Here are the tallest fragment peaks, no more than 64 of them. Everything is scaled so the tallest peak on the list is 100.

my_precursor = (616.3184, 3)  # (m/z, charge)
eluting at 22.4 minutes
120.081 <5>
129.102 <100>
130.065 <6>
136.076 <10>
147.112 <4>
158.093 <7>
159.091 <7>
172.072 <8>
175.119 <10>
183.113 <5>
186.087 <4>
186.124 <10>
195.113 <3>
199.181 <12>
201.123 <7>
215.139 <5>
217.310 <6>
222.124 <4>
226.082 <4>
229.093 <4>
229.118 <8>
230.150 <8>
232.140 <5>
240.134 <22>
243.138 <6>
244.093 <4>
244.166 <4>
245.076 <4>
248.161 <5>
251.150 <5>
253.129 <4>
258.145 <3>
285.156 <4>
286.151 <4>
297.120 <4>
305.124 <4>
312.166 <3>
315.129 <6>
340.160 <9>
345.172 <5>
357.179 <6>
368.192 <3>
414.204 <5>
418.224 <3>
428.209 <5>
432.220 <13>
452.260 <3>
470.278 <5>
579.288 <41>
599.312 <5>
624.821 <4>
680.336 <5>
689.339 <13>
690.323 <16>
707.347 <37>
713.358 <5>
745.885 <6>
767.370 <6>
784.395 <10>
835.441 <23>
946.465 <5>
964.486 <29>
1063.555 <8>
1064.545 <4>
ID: NGGKIENAVEKQFEAGR
Certainty: almost certain
Lower-ranked matches: none in contention
Bonds covered: 14 of 16; Order taken from the database: N1-G2, E14-A15
Marked peaks:
175.119  y1 +R
232.140  y2 +G
432.220  y4 +EA
579.288  y5 +F
707.347  y6 +Q
835.441  y7 +K
418.224  y7²⁺
964.486  y8 +E
1063.555  y9 +V
624.821  y11²⁺ +NA
689.339  y12²⁺ +E
745.885  y13²⁺ +I
172.072  b2 +NG
229.093  b3 +G
599.312  b6 +KIE
713.358  b7 +N
357.179  b7²⁺
784.395  b8 +A
158.093  y1-NH3
286.151  y3-NH3
690.323  y6-NH3
345.172  y6-H2O²⁺
946.465  y8-H2O
680.336  y12-H2O²⁺
340.160  b4-NH3
452.260  b5-H2O
767.370  b8-NH3
186.087  internal-NA
186.124  internal-GK
201.123  internal-VE-CO
226.082  internal-EN-H2O
229.118  internal-VE
230.150  internal-EK-CO
240.134  internal-EK-H2O
244.093  internal-EN
258.145  internal-EK
285.156  internal-NAV
297.120  internal-ENA-H2O
315.129  internal-ENA
120.081  Imm-F

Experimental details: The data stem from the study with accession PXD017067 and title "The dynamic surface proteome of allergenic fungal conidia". Sample conditions: organism: Alternaria alternata; material: resting conidia. Protein cleavage by trypsin. The measurements were made on Q Exactive.